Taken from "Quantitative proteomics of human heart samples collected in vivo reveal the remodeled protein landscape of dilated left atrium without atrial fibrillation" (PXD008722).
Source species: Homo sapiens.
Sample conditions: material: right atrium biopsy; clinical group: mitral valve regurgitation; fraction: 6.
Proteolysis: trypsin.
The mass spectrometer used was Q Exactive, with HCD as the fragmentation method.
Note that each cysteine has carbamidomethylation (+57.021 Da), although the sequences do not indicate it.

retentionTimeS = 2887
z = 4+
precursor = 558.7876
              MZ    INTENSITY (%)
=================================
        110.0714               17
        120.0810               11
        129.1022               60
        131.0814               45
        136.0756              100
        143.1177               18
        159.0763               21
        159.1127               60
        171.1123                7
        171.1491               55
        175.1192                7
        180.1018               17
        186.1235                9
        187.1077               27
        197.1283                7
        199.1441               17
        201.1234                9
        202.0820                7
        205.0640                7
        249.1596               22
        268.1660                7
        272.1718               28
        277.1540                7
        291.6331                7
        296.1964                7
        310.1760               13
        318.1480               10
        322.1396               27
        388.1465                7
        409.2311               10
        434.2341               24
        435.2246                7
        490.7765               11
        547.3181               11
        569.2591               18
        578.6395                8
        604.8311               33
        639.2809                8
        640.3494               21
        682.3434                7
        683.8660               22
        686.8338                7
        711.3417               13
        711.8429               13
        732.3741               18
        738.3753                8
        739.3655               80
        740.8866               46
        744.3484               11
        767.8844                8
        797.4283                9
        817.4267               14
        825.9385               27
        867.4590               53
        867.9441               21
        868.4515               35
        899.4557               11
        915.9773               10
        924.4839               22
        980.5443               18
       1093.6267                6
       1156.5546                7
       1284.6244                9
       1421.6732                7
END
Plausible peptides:
1. SAYLM[+15.9949]GLNSADLLKGLCHPR - near certain
Monoisotopic mass: 2231.1191 Da | Matched intensity: 63% | Cleavages seen: 18 of 19 | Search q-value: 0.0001 | Order not fixed by the main ion series: S1-A2
Assignments: imm. Y = 136.0756, y6 = 739.3655, y7 = 867.4590, y13^2 = 740.8866, a2 = 131.0814, y10^2 = 604.8311, y2 = 272.1718, b3 = 322.1396, y15^2 = 825.9385, y7^2 = 434.2341, y12^2 = 683.8660, internal YL-CO = 249.1596, b2 = 159.0763, y11^2 = 640.3494, internal GL-CO = 143.1177, y13-NH3^2 = 732.3741, y8 = 980.5443, y4 = 569.2591, imm. H = 110.0714, y15-NH3^2 = 817.4267, y9^2 = 547.3181, y8^2 = 490.7765, y16^2 = 899.4557, y3 = 409.2311, internal LM[+15.9949]G = 318.1480, internal KG = 186.1235, y14^2 = 797.4283, b14-H2O^2 = 738.3753, b6 = 639.2809, b4 = 435.2246, internal NSAD = 388.1465, y1 = 175.1192, y5 = 682.3434, internal YL = 277.1540, internal M[+15.9949]G = 205.0640, internal GL = 171.1123, internal NS = 202.0820, y9 = 1093.6267